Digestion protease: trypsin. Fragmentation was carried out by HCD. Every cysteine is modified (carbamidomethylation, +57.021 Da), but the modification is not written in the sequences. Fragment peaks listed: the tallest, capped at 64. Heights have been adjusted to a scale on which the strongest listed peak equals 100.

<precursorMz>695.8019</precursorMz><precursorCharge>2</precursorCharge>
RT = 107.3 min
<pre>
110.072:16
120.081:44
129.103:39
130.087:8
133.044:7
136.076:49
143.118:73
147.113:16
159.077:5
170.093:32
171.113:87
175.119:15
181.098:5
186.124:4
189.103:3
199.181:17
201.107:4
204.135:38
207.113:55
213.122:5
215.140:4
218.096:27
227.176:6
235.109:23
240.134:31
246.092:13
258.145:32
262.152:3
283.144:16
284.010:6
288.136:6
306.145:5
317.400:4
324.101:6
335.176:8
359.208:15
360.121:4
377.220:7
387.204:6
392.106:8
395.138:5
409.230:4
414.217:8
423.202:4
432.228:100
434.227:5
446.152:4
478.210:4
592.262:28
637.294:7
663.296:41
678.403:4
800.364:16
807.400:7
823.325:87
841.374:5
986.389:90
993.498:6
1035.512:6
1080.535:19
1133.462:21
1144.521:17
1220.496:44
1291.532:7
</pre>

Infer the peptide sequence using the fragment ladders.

With m/z 695.8019 and charge 2+, the precursor has a neutral mass of 1389.589 Da.

Here is the y series, read from the C-terminus and starting from water plus a proton (19.018):
y1 147.113: +128.095 = K
y2 204.135: +57.022 = G
y3 335.176: +131.041 = M
y4 432.228: +97.052 = P
y5 592.262: +160.034 = C(+57.02)
y6 663.296: +71.034 = A
y7 823.325: +160.029 = C(+57.02)
y8 986.389: +163.064 = Y
y9 1133.462: +147.073 = F
y10 1220.496: +87.034 = S
y11 1291.532: +71.036 = A
Between the last y ion and the whole peptide (MH+): 99.06 = V

The b series is read from the N-terminus and starts from a proton (1.007):
b2 171.113: +170.106 = a gap, perhaps A + V, or G + L/I
b3 258.145: +87.032 = S

VASFYCACPMGK matches; calculated mass 1389.588 Da.

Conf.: confident, 99%
Marked peaks: 147.113: y1; 204.135: y2; 335.176: y3; 432.228: y4; 592.262: y5; 663.296: y6; 823.325: y7; 986.389: y8; 1133.462: y9; 1220.496: y10; 1291.532: y11; 171.113: b2; 258.145: b3; 129.103: y1-H2O; 130.087: y1-NH3; 186.124: y2-H2O; 414.217: y4-H2O; 240.134: b3-H2O; 387.204: b4-H2O; 143.118: a2; 159.077: int AS; 207.113: int SF-CO; 235.109: int SF; 288.136: int ASF-H2O; 306.145: int ASF; 324.101: int YC; 392.106: int CAC; 395.138: int YCA; 446.152: int CPMG; 120.081: imm(F); 133.044: imm(C(cam)); 136.076: imm(Y)